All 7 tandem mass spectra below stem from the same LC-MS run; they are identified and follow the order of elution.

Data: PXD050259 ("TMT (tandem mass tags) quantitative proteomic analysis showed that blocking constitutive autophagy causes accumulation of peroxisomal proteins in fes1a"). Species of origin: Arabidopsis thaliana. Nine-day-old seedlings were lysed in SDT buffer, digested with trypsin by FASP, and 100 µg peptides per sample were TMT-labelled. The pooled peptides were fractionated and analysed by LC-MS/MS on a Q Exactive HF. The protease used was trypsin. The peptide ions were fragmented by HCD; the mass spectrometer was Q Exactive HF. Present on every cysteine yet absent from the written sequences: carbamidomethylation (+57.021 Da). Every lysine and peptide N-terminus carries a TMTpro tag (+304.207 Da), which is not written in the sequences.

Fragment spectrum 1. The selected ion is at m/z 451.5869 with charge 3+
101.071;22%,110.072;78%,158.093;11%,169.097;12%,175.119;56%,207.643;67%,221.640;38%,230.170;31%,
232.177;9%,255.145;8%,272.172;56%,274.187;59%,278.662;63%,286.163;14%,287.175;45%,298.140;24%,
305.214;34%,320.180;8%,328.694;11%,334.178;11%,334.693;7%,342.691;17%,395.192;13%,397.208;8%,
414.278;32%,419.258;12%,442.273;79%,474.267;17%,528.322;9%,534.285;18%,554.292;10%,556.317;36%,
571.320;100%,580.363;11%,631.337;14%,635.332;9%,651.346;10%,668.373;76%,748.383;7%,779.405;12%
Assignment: HNQPPAEVR picked at isotope +1 - 99%
Monoisotopic mass: 1350.7329 Da
Order taken from the database: A6-E7
Assignments:
y(1) 175.12
y(2) 274.19
y(4) 474.27
y(5) 571.32
y(5)++ 286.16
y(6) 668.37
y(6)++ 334.69
b(1) 442.27
b(1)++ 221.64
b(2) 556.32
b(2)++ 278.66
b(3)++ 342.69
y(1)-NH3 158.09
y(5)-NH3 554.29
y(6)-NH3 651.35
y(7)-NH3 779.41
b(3)-NH3++ 334.18
a(1) 414.28
a(2) 528.32
internal PA 169.10
internal PAE 298.14
internal PPAE 395.19
internal PAEV 397.21
imm. Q 101.07
imm. H 110.07
tag ion 305.21

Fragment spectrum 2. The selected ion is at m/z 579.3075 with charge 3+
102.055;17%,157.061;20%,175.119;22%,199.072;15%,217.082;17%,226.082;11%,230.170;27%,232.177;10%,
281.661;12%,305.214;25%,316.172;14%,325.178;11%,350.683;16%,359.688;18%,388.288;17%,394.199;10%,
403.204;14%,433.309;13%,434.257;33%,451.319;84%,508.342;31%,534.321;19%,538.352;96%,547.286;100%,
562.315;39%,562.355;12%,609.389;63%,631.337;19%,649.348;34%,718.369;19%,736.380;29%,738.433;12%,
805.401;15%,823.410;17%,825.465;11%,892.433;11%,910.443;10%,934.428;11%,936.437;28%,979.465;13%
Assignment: EQSSSSSEASK picked at isotope +1 - 99%
Monoisotopic mass: 1733.8929 Da
Order taken from the database: none
Assignments:
y(1) 451.32
y(2) 538.35
y(3) 609.39
y(4) 738.43
y(5) 825.47
b(1) 434.26
b(2) 562.32
b(3) 649.35
b(4) 736.38
b(5) 823.41
b(6) 910.44
y(1)-H2O 433.31
b(3)-H2O 631.34
b(4)-H2O 718.37
b(5)-H2O 805.40
b(6)-H2O 892.43
b(7)-H2O 979.47
a(2) 534.32
internal SE-H2O 199.07
internal SE 217.08
imm. E 102.06
tag ion 305.21

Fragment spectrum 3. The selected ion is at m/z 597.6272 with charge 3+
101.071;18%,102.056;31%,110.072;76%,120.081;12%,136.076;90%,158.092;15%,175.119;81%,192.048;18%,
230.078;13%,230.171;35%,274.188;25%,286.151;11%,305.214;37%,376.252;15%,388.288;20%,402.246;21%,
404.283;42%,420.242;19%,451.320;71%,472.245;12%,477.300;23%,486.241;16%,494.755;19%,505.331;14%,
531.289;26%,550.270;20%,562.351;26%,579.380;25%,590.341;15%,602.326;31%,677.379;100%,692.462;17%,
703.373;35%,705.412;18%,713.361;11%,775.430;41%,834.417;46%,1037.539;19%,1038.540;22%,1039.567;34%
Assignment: VTGDYSCTAEVQR picked at isotope +1 - 99%
Monoisotopic mass: 1788.8637 Da
Protein's organism: Arabidopsis thaliana
Order taken from the database: Y5-C7, V11-Q12
Assignments:
y(1) 175.12
y(3) 402.25
y(4) 531.29
y(5) 602.33
y(6) 703.37
b(1) 404.28
b(2) 505.33
b(3) 562.35
b(4) 677.38
y(1)-NH3 158.09
y(2)-NH3 286.15
imm. Q 101.07
imm. E 102.06
imm. Y 136.08
tag ion 305.21

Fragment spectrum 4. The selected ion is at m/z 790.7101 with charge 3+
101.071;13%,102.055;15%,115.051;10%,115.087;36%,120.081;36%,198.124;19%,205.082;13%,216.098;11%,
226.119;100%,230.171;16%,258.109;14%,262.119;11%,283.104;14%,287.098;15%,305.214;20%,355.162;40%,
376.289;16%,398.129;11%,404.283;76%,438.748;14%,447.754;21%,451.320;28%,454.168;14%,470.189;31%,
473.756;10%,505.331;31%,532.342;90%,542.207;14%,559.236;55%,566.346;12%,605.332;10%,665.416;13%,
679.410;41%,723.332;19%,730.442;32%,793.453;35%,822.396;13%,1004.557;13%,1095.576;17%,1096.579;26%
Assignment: VQFNTSNIEGGGDGQPQEDA picked at isotope +3 - 90%
Monoisotopic mass: 2366.0947 Da
Protein's organism: Arabidopsis thaliana
Order taken from the database: T5-N7, I8-Q15, P16-E18, D19-A20
Assignments:
y(2) 205.08
y(5) 559.24
b(1) 404.28
b(2) 532.34
b(3) 679.41
b(4) 793.45
b(7) 1095.58
y(5)-NH3 542.21
a(1) 376.29
internal GGGD 287.10
internal PQE 355.16
internal PQED 470.19
imm. Q 101.07
imm. E 102.06
imm. F 120.08
tag ion 305.21
b(7) isotope 1096.58

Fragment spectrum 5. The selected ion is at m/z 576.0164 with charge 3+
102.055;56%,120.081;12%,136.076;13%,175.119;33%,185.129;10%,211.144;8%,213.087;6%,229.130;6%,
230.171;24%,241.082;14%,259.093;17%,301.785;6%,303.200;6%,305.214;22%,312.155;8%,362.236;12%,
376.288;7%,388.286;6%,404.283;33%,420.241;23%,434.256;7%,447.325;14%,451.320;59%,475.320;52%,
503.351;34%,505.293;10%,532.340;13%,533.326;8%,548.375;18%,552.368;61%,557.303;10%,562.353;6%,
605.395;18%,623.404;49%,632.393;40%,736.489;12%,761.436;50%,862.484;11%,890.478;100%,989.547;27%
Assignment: VVEEEVIATK picked at isotope +1 - 99%
Monoisotopic mass: 1724.0217 Da
Order taken from the database: none
Assignments:
y(1) 451.32
y(2) 552.37
y(3) 623.40
y(4) 736.49
b(1) 404.28
b(2) 503.35
b(3) 632.39
b(4) 761.44
b(5) 890.48
b(6) 989.55
y(3)-H2O 605.40
y(3)-H2O++ 303.20
a(1) 376.29
a(5) 862.48
internal IA 185.13
internal EE-H2O 241.08
internal EE 259.09
imm. E 102.06
tag ion 305.21

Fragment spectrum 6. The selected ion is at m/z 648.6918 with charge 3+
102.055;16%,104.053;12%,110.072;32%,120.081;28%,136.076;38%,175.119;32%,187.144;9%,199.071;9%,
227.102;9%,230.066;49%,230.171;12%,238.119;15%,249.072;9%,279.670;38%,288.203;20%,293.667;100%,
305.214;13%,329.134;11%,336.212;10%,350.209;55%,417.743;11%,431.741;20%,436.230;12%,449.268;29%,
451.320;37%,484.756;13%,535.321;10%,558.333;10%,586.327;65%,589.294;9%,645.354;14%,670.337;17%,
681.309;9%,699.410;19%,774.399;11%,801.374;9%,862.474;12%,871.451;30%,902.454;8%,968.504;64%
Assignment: SGHLYIPPEVEEIR picked at isotope +1 - 99%
Monoisotopic mass: 1942.0485 Da
Order taken from the database: S1-G2, V10-E12
Assignments:
y(1) 175.12
y(2) 288.20
y(5) 645.35
y(6) 774.40
y(7) 871.45
y(7)++ 436.23
y(8) 968.50
y(8)++ 484.76
b(2) 449.27
b(3) 586.33
b(3)++ 293.67
b(4) 699.41
b(4)++ 350.21
b(5) 862.47
b(5)++ 431.74
a(3) 558.33
internal PE 227.10
internal PPEVEE 681.31
imm. E 102.06
imm. H 110.07
imm. Y 136.08
tag ion 305.21

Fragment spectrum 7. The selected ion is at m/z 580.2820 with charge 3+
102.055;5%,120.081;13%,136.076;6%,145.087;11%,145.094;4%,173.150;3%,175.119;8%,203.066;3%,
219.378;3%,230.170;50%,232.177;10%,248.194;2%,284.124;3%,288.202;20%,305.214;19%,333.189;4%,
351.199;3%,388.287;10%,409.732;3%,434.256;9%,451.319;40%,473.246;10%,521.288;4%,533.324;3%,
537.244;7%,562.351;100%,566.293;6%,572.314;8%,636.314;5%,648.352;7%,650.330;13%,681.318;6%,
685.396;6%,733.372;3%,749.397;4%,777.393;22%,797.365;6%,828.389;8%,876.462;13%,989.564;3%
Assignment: ESEM[Oxidation]IFDYDLR picked at isotope +1 - 99%
Monoisotopic mass: 1736.8252 Da
Order taken from the database: Y8-D9
Assignments:
y(1) 175.12
y(2) 288.20
y(4) 566.29
y(5) 681.32
y(6) 828.39
b(1) 434.26
b(2) 521.29
b(3) 650.33
b(4) 797.37
b(4)-CH4SO 733.37
imm. E 102.06
imm. F 120.08
imm. Y 136.08
tag ion 305.21